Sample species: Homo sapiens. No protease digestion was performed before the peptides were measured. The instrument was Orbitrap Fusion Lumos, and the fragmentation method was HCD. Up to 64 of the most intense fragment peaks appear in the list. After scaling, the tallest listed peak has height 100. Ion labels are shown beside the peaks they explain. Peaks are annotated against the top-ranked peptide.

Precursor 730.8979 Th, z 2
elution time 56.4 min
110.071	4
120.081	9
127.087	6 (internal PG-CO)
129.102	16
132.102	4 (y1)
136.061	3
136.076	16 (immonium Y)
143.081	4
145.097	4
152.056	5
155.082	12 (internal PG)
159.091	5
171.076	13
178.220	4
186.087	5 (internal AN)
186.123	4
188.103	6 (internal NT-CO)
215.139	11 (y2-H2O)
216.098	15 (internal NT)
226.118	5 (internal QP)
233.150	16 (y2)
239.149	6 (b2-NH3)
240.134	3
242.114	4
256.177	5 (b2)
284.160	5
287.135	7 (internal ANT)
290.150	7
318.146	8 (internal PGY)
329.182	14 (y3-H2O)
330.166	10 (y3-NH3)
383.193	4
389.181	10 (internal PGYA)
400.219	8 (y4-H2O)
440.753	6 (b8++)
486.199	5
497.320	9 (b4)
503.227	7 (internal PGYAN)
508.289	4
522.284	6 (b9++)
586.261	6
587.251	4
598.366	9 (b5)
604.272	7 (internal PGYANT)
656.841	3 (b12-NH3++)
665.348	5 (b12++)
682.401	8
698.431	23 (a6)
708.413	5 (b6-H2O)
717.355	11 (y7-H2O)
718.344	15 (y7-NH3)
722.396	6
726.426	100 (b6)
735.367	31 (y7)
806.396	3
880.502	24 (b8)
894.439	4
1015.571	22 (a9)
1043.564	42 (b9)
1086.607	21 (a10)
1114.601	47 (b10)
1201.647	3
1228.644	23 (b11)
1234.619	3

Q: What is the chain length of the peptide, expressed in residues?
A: Its length is 13 residues.

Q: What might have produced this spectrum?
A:
1. VRIQTQPGYANTL [confident, 99%]

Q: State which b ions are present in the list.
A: b2, b4, b5, b6, b8, b9, b10, b11 and b12.

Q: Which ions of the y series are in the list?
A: y1, y2 and y7.